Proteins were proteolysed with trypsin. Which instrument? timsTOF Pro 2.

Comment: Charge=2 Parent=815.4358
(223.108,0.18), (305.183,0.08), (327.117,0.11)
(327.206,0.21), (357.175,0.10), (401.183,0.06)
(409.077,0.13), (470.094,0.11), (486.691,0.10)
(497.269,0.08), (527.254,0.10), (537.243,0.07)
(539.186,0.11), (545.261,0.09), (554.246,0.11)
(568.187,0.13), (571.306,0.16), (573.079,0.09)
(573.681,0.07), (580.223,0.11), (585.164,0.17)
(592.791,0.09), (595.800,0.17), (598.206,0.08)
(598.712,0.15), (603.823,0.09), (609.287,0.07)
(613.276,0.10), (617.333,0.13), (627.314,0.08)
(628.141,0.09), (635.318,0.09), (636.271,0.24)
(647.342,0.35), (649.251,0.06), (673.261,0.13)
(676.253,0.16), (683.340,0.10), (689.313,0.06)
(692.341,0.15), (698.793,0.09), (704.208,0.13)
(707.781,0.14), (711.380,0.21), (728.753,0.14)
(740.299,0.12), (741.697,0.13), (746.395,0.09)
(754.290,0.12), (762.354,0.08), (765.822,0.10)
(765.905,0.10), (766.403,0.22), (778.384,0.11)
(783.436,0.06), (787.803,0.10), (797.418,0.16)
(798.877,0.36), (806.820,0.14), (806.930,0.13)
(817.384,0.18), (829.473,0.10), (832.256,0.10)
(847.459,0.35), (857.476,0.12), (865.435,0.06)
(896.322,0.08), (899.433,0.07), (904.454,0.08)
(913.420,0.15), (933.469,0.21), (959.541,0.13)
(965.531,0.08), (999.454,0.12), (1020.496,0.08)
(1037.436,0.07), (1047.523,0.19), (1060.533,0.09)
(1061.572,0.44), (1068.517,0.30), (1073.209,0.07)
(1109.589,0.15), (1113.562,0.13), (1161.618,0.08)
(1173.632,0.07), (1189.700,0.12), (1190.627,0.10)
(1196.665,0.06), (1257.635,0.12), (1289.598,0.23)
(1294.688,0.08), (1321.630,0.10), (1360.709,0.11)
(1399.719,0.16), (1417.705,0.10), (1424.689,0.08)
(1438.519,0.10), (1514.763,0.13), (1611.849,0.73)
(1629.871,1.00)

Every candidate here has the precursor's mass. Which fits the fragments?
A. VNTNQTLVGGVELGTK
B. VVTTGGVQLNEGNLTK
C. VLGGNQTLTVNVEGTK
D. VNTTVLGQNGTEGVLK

Result: C, VLGGNQTLTVNVEGTK. Matched b and y ions per candidate: 2 for A, 1 for B, 11 for C and 1 for D.

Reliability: 99%
Matched peaks: y3 at 305.18; b4 at 327.21; y6 at 647.34; y7 at 746.40; y15(2+) at 765.91; b8-NH3 at 766.40; b8 at 783.44; precursor-NH3(2+) at 806.93; y8 at 847.46; b10-H2O at 965.53; y10 at 1061.57; b12 at 1196.67; y13 at 1360.71; y14-H2O at 1399.72; y14 at 1417.71